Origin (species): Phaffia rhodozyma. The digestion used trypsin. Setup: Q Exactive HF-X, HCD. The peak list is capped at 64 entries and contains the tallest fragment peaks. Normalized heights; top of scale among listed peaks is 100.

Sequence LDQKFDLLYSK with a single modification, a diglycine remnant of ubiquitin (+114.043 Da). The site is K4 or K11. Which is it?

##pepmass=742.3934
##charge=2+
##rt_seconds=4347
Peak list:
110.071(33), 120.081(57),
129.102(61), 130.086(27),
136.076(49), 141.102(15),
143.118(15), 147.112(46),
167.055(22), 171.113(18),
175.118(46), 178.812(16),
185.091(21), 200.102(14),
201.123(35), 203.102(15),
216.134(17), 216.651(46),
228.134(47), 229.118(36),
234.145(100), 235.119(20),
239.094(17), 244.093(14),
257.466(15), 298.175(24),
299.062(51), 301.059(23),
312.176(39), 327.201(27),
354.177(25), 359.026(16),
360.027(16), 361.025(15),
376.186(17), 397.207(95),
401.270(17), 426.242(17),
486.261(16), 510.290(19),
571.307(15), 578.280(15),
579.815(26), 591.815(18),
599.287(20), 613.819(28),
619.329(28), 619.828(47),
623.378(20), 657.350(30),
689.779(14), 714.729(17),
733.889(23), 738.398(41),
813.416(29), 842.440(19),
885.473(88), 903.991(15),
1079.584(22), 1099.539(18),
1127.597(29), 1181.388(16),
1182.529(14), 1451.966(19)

K4 carries the modification: LDQK(+114.04)FDLLYSK. Checked against y2 at 234.145, y3 at 397.207 and y7 at 885.473: K4 fits, no fit for K11.

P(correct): 99%
Assigned peaks:
234.145	y2
397.207	y3
885.473	y7
129.102	y1-H2O
120.081	imm F
136.076	imm Y
619.828	y9-NH3++
147.112	y1
738.398	y6
229.118	b2
201.123	a2
1127.597	y8
619.329	y9-H2O++
130.086	y1-NH3
733.889	precursor-NH3++
623.378	y5
510.290	y4
216.134	y2-H2O
376.186	internal FDL
244.093	internal DQ